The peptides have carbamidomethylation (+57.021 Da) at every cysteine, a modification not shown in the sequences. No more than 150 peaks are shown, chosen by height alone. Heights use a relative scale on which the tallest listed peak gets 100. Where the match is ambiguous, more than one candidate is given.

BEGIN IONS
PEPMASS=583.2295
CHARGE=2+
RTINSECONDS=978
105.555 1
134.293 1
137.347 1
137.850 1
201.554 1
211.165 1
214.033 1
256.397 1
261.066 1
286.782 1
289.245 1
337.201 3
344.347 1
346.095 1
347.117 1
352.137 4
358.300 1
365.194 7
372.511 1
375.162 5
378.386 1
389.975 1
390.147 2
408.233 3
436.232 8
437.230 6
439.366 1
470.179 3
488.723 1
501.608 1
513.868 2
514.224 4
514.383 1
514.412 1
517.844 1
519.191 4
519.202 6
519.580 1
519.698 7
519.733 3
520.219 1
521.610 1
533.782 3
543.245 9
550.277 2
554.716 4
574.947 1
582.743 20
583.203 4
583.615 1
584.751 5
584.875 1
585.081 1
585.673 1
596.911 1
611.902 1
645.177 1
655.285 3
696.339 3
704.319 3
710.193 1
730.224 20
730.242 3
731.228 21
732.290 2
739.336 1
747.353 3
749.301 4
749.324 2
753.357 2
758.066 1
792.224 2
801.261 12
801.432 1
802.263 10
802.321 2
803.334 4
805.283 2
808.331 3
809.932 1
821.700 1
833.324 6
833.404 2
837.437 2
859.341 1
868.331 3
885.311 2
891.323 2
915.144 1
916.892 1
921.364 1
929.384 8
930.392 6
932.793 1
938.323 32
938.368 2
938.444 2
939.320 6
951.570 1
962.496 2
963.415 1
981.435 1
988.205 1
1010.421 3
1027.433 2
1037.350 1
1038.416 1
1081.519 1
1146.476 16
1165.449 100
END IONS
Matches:
- GAVHAPY(ph)Y(ph)K (0.99)
Molecular formula: C48H70N12O18P2; Share of listed intensity explained: 48%; Backbone bonds with an ion: 6 of 8; Order not shown by the fragments: P6-Y7, Y8-K9
Marked peaks: 337.201 a4 | 365.194 b4 | 390.147 y2 | 408.233 a5 | 436.232 b5 | 519.202 y7++ | 554.716 y8++ | 730.224 y4 | 801.261 y5 | 802.263 y5 iso1 | 938.323 y6 | 939.320 y6 iso1 | 1165.449 precursor

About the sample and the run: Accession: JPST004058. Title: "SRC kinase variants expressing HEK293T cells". The sample originates from Homo sapiens. The sample: strain: HEK293T; material: cell lysate; extract: TiO2 phosphopeptide enrichment. Peptides were produced with trypsin as the protease.